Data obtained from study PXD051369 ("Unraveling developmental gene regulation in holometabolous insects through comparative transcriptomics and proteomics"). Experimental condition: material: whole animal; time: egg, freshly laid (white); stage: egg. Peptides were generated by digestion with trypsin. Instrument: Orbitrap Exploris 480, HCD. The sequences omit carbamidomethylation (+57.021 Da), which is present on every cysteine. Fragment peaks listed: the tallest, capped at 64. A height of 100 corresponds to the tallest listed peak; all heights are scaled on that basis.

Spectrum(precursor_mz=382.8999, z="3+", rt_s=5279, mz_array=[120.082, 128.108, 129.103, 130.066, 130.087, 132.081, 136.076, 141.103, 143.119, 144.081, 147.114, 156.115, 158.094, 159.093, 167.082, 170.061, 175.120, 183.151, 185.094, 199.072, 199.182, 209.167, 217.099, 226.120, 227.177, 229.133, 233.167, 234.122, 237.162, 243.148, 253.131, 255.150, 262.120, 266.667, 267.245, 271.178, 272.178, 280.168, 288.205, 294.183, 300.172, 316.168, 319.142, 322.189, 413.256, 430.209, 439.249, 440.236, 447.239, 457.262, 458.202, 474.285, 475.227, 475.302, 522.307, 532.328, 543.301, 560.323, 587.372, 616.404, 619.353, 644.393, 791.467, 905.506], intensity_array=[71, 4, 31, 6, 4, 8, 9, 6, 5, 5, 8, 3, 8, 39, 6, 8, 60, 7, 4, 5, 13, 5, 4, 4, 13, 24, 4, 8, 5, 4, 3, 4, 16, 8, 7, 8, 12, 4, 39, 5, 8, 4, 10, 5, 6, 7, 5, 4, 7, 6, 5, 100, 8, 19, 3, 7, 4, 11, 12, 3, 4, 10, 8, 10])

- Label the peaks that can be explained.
  175.120: y1 +R; 288.205: y2 +L; 474.285: y3 +W; 587.372: y4 +I; 644.393: y5 +G; 791.467: y6 +F; 905.506: y7 +N; 560.323: b5; 158.094: y1-NH3; 271.178: y2-NH3; 457.262: y3-NH3; 229.133: y3-NH3++; 243.148: b4-H2O++; 543.301: b5-NH3; 532.328: a5; 262.120: internal-NF; 272.178: internal-IW-CO; 300.172: internal-IW; 319.142: internal-NFG; 413.256: internal-IWL; 447.239: internal-KNFG; 120.082: imm F; 159.093: imm W

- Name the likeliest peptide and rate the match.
  * IKNFGIWLR - confident, 99%

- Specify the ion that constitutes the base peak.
  The peak at m/z 474.285 belongs to y3, i.e. the last 3 residues (WLR), charge 1+.

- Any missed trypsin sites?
  missed=1; after K2.

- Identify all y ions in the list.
  y1, y2, y3, y4, y5, y6 and y7.

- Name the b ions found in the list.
  b5.